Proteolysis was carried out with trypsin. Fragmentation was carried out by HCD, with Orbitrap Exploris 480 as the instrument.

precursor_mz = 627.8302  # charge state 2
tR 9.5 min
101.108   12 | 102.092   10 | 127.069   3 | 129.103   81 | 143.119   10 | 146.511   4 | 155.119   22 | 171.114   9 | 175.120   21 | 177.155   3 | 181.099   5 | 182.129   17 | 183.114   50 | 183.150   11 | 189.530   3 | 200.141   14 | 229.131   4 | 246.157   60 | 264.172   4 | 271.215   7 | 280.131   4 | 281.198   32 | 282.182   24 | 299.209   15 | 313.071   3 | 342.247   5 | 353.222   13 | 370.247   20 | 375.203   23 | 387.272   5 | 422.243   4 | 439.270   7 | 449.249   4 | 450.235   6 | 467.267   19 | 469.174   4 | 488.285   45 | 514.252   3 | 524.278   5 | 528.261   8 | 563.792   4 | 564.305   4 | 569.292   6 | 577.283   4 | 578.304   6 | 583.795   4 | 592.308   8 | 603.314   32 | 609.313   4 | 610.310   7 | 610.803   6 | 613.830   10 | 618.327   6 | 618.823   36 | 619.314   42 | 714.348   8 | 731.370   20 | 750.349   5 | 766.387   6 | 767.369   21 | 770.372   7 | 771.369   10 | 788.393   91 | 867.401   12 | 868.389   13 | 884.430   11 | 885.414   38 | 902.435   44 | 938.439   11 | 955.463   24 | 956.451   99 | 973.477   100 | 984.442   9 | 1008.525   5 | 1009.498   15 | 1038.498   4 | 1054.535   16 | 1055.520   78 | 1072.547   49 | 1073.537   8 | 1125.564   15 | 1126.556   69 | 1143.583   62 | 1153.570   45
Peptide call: KAVAN(-nh3)GQDIEAR (moderate, 75%)
Measured neutral mass: 1253.646 Da
Matched peaks: 175.12 is y1, 246.16 is y2, 375.20 is y3, 488.29 is y4, 603.31 is y5, 731.37 is y6, 788.39 is y7, 885.41 is y8, 956.45 is y9, 1055.52 is y10, 528.26 is y10++, 1126.56 is y11, 200.14 is b2, 299.21 is b3, 370.25 is b4, 467.27 is b5, 524.28 is b6, 767.37 is b8, 1009.50 is b10, 229.13 is y2-NH3, 714.35 is y6-NH3, 770.37 is y7-H2O, 771.37 is y7-NH3, 867.40 is y8-H2O, 868.39 is y8-NH3, 938.44 is y9-H2O, 1038.50 is y10-NH3, 182.13 is b2-H2O, 183.11 is b2-NH3, 281.20 is b3-H2O, 282.18 is b3-NH3, 353.22 is b4-NH3, 449.25 is b5-H2O, 450.24 is b5-NH3, 750.35 is b8-NH3, 101.11 is a1, 271.22 is a3, 439.27 is a5, 618.82 is prec-H2O++, 619.31 is prec-NH3++, 143.12 is internal AV-CO, 171.11 is internal AV